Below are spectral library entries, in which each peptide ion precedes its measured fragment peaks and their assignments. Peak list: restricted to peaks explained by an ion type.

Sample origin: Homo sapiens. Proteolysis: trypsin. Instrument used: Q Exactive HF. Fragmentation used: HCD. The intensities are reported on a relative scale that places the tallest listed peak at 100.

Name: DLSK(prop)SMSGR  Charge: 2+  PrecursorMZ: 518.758
#1 86.0972 39% imm(L/I)
#2 88.0401 3% a1
#3 112.0874 2% imm(R-NH3)
#4 158.0933 2% y1-NH3
#5 175.1196 16% y1
#6 201.1238 100% a2
#7 229.1184 25% b2
#8 232.1404 5% y2
#9 244.1670 4% int(SK(prop)-CO)
#10 254.1503 11% int(SK(prop)-H2O)
#11 272.1606 15% int(SK(prop))
#12 302.1467 3% y3-NH3
#13 316.1515 3% b3
#14 319.1733 15% y3
#15 341.1832 2% int(SK(prop)S-H2O)
#16 359.1934 5% int(SK(prop)S)
#17 361.1877 8% y6++
#18 395.6991 10% y7-H2O++
#19 404.7018 9% y7++
#20 450.2133 20% y4
#21 461.2430 2% y8++
#22 482.2638 2% b4-H2O
#23 537.2457 93% y5
#24 703.3475 2% y6-H2O
#25 721.3674 30% y6
#26 790.3843 7% y7-H2O
#27 808.3978 73% y7
Chance of being right: 0.90

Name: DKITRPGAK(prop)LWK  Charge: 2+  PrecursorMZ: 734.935
#1 129.1029 96% y1-H2O
#2 130.0872 29% y1-NH3
#3 147.1132 56% y1
#4 159.0921 57% imm(W)
#5 226.1194 31% b2-H2O
#6 244.1302 24% b2
#7 256.1670 9% int(AK(prop))
#8 298.2120 5% int(K(prop)L)
#9 313.1887 5% int(GAK(prop))
#10 315.1834 10% y2-H2O
#11 316.1675 15% y2-NH3
#12 333.1928 100% y2
#13 339.2051 7% b3-H2O
#14 357.2132 19% b3
#15 446.2794 19% y3
#16 503.2978 5% b9-H2O++
#17 512.3029 38% b9++
#18 523.3279 9% int(PGAK(prop)L)
#19 556.8332 6% y9++
#20 568.8447 52% b10++
#21 613.3771 15% y10++
#22 614.3649 46% b5
#23 630.3986 12% y4
#24 661.8868 49% b11++
#25 668.4185 5% y11-H2O++
#26 677.4254 75% y11++
#27 839.4777 13% b8
#28 855.5123 44% y7
#29 995.6075 10% a9
#30 1011.6106 8% y8
#31 1023.6024 38% b9
#32 1095.6337 8% y9-NH3
#33 1108.6882 58% a10
#34 1112.6646 39% y9
#35 1136.6821 92% b10
#36 1294.7618 17% a11
#37 1322.7643 32% b11
Chance of being right: 0.90

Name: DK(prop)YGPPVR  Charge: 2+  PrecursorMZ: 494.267
#1 70.0660 14% imm(P)
#2 72.0817 8% imm(V)
#3 88.0401 8% a1
#4 112.0876 2% imm(R-NH3)
#5 136.0760 6% imm(Y)
#6 157.1094 1% y1-H2O
#7 158.0933 2% y1-NH3
#8 175.1196 17% y1
#9 234.6509 3% y4++
#10 272.1633 1% a2
#11 283.1288 11% b2-NH3
#12 300.1558 44% b2
#13 320.1982 3% int(K(prop)Y-CO)
#14 348.1912 2% int(K(prop)Y)
#15 371.2400 4% y3
#16 436.7535 1% y7++
#17 445.2093 2% b3-H2O
#18 451.2669 6% y4-NH3
#19 463.2195 8% b3
#20 468.2938 24% y4
#21 508.2904 3% y5-NH3
#22 525.3152 70% y5
#23 671.3495 4% y6-NH3
#24 688.3787 100% y6
Chance of being right: 0.90